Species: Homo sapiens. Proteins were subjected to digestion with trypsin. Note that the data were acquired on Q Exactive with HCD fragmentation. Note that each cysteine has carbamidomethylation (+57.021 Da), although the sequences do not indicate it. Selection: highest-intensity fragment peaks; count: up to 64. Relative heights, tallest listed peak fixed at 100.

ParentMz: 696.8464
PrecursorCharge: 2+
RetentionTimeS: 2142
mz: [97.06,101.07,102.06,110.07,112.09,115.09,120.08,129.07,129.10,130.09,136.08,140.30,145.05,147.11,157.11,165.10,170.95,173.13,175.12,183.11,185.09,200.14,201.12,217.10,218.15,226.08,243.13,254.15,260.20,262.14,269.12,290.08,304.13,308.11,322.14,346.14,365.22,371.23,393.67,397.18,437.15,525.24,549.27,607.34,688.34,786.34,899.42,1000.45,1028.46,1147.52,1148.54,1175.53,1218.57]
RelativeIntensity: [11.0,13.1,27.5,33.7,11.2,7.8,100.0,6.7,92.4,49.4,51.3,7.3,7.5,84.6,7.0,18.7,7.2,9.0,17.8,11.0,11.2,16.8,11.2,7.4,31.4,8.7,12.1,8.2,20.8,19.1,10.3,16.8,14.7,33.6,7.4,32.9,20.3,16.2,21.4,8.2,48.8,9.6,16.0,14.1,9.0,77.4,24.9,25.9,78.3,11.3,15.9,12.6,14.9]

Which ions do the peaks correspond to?
y1 at 147.11 | y2 at 218.15 | y3 at 365.22 | y5 at 607.34 | b6 at 786.34 | b6^2 at 393.67 | b7 at 899.42 | b8 at 1028.46 | b9 at 1175.53 | y1-H2O at 129.10 | y1-NH3 at 130.09 | y2-H2O at 200.14 | y2-NH3 at 201.12 | b2-NH3 at 269.12 | b3-H2O at 397.18 | b4-H2O at 525.24 | a1 at 102.06 | precursor-NH3^2 at 688.34 | internal LE at 243.13 | imm. Q at 101.07 | imm. R-NH3 at 112.09 | imm. F at 120.08

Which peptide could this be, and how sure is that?
EREQQDLEFAK
Confidence: almost certain
Could also be: none in contention

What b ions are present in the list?
b6, b7, b8 and b9.

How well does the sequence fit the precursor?
Theoretical m/z = 696.8413, thus error = +7.3 ppm.

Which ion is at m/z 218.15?
The ion observed at m/z 218.15 is y2. It represents the last 2 residues (AK), charge 1+.

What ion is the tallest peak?
Ion imm. F is the peak at m/z 120.08: the immonium ion of phenylalanine.